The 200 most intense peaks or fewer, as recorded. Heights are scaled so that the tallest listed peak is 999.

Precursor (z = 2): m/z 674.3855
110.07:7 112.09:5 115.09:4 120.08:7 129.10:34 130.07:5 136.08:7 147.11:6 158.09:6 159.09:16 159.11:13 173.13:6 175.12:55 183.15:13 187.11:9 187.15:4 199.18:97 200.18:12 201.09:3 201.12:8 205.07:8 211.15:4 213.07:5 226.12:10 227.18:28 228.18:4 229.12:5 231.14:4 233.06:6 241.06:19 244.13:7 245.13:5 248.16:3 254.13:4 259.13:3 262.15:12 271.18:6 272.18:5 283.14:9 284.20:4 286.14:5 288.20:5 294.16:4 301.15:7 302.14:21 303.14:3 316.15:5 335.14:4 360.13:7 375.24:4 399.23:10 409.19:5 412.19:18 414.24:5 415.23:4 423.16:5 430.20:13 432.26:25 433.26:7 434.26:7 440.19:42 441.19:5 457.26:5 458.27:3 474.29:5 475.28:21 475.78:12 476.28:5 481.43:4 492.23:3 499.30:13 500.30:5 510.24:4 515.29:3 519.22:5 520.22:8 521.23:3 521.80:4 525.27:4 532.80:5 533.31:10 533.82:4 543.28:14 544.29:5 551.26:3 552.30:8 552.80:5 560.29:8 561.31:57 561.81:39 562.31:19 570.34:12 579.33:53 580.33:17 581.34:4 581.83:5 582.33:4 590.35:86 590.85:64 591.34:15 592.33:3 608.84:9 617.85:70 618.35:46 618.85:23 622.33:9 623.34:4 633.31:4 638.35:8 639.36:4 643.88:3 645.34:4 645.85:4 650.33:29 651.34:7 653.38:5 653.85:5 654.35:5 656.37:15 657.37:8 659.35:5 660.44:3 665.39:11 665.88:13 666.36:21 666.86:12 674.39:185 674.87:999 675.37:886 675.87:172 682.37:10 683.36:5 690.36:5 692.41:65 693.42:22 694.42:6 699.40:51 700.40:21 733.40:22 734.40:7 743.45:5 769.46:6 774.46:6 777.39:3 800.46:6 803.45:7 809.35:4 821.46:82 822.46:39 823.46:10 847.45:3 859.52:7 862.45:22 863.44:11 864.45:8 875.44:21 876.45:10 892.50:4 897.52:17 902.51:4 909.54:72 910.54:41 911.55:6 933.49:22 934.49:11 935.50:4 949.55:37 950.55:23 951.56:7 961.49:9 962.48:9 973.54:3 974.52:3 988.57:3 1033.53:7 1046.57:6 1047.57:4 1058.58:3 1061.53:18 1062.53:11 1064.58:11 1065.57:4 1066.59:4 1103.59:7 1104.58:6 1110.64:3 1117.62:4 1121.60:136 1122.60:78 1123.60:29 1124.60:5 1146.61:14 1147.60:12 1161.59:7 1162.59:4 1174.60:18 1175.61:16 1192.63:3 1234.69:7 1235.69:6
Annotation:
175.12	y1
262.15	y2
375.24	y3
432.26	y4
579.33	y5
692.41	y6
821.46	y7
949.55	y8
475.28	y8++
1064.58	y9
532.80	y9++
1121.60	y10
561.31	y10++
1234.69	y11
617.85	y11++
227.18	b2
284.20	b3
399.23	b4
656.37	b6
769.46	b7
973.54	b9
158.09	y1-NH3
245.13	y2-NH3
415.23	y4-NH3
803.45	y7-H2O
1046.57	y9-H2O
1103.59	y10-H2O
1104.58	y10-NH3
552.30	y10-H2O++
552.80	y10-NH3++
608.84	y11-H2O++
638.35	b6-H2O
199.18	a2
665.39	p-H2O++
665.88	p-NH3++
674.39	p++
173.13	internal IS-CO
201.12	internal IS
244.13	internal DK
286.14	internal IGD
301.15	internal GDK
414.24	internal IGDK
430.20	internal GDKE
112.09	immonium R-NH3
120.08	immonium F
200.18	a2 isotope
228.18	b2 isotope
433.26	y4 isotope
475.78	y8++ isotope
476.28	y8++ 2nd isotope
561.81	y10++ isotope
562.31	y10++ 2nd isotope
580.33	y5 isotope
581.34	y5 2nd isotope
618.35	y11++ isotope
618.85	y11++ 2nd isotope
639.36	b6-H2O isotope
657.37	b6 isotope
693.42	y6 isotope
694.42	y6 2nd isotope
822.46	y7 isotope
823.46	y7 2nd isotope
950.55	y8 isotope
951.56	y8 2nd isotope
1047.57	y9-H2O isotope
1122.60	y10 isotope
1123.60	y10 2nd isotope
1235.69	y11 isotope
Peptide: IIGDKEIFGISR [near certain, 99%]
Molecular formula: C61H102N16O18 | Share of listed intensity explained: 32% | Cleavages seen: 11 of 11 | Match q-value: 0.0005 | Peptide ends: one end was not made by the enzyme | Order not fixed by the main ion series: none

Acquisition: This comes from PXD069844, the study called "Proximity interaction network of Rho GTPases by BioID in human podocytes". Organism of origin: Homo sapiens. Sample details: material: immortalized podocytes, streptavidin pulldown; treatment: BioID bait Rac1; genotype: nucleotide-free mutant. The sample was digested using trypsin. Which instrument? Orbitrap Fusion.